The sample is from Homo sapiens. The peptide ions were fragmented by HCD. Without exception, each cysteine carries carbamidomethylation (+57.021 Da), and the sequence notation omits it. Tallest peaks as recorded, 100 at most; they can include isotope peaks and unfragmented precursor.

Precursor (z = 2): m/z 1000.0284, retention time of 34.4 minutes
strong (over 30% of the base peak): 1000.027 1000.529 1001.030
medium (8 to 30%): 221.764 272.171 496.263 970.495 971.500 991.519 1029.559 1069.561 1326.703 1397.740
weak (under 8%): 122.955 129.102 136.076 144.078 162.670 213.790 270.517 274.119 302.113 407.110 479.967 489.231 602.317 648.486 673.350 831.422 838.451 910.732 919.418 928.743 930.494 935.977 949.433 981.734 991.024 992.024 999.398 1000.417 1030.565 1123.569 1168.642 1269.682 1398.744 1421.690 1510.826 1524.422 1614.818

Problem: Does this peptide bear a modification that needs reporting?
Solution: Nope.

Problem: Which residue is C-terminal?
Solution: Arginine (R).

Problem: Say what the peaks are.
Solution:
ion	m/z
y(2) +PR	272.171
y(8)	970.495
y(9) +V	1069.561
y(10) +V	1168.642
y(11) +T	1269.682
y(12) +G	1326.703
y(13) +A	1397.740
y(14) +I	1510.826
y(18)++	935.977
b(5)	489.231
b(6) +I	602.317
b(7) +A	673.350
b(9) +GT	831.422
b(10) +V	930.494
b(11) +V	1029.559
parent-H2O++	991.024
parent-NH3++	991.519
parent++	1000.027
y(8) iso1	971.500
parent-NH3++ iso1	992.024
parent++ iso1	1000.529
parent++ iso2	1001.030
b(11) iso1	1030.565
y(13) iso1	1398.744

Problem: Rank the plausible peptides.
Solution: KSTGDIAGTVVPETNKEPR 99%

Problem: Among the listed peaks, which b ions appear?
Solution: b5, b6, b7, b9, b10 and b11.

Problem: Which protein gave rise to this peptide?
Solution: Tight junction protein 2 (TJP2, Q9UDY2), residues 460 to 478.

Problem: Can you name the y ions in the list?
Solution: y2, y8, y9, y10, y11, y12, y13, y14 and y18.